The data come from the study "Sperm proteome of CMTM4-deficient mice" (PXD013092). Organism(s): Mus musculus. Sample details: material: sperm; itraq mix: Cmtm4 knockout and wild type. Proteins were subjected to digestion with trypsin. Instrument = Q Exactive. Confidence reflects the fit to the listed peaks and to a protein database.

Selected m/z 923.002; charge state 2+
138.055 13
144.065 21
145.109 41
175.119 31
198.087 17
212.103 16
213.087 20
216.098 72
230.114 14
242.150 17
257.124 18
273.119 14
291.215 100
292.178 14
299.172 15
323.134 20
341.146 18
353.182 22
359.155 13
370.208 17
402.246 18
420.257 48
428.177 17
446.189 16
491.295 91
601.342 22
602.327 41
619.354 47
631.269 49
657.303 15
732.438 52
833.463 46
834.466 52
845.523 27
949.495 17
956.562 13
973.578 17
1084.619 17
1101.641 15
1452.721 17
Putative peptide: (+42.01)-TSQSQGIQQLLQAEK(+144.10) 90%
PTMs: acetylation on the N-terminus and an iTRAQ 4-plex tag on K15; Elemental formula: C75[13C]3H133N22[15N]O28; Calculated mass: 1843.9761 Da; Explained intensity: 76%; Precursor neutral mass: 1843.989 Da
Peak annotations:
138.055 13 ?
144.065 21 b1
145.109 41 cleaved tag
175.119 31 ?
198.087 17 int. SQ-H2O
212.103 16 ?
213.087 20 b2-H2O
216.098 72 int. SQ
230.114 14 ?
242.150 17 int. IQ
257.124 18 int. QQ
273.119 14 int. SQG
291.215 100 y1
292.178 14 ?
299.172 15 int. QGI
323.134 20 ?
341.146 18 b3-H2O
353.182 22 ?
359.155 13 b3
370.208 17 int. IQQ
402.246 18 y2-H2O
420.257 48 y2
428.177 17 b4-H2O
446.189 16 b4
491.295 91 y3
601.342 22 y4-H2O
602.327 41 y4-NH3
619.354 47 y4
631.269 49 b6
657.303 15 ?
732.438 52 y5
833.463 46 ?
834.466 52 ?
845.523 27 y6
949.495 17 ?
956.562 13 y7-NH3
973.578 17 y7
1084.619 17 y8-NH3
1101.641 15 y8
1452.721 17 ?